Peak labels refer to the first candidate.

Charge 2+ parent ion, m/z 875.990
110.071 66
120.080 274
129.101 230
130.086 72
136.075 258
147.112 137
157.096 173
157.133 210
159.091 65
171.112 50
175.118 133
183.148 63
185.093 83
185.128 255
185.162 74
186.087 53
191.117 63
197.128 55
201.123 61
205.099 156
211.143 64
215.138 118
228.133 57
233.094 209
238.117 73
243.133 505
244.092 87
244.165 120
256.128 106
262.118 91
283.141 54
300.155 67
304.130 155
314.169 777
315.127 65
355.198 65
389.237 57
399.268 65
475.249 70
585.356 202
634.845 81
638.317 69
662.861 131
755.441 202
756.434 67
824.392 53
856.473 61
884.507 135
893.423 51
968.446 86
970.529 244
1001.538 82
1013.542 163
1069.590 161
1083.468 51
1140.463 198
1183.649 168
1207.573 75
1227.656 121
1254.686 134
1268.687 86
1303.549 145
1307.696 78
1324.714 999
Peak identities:
mz,ion
175.12,y1 +R
755.44,y6
970.53,y8 +NT
1069.59,y9 +V
1227.66,y11 +SA
1324.71,y12 +P
662.86,y12^2+
243.13,b2 +LE
314.17,b3 +A
1307.70,y12-17
215.14,a2
238.12,internal PSA-18
256.13,internal PSA
355.20,internal PSAV
Peptide call: LEALPSAVNTPELQIR (secure)
PTMs: none; Formula: C77H131N21O25; Explained intensity: 40%; Backbone bonds with an ion: 8 of 15; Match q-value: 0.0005; Observed mass: 1749.965 Da

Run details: Experimental condition: organism: human gut metagenome; material: feces (ex vivo cultured gut microbiota). The sample was digested using trypsin. Fragmentation by HCD; spectra measured on Orbitrap Exploris 480.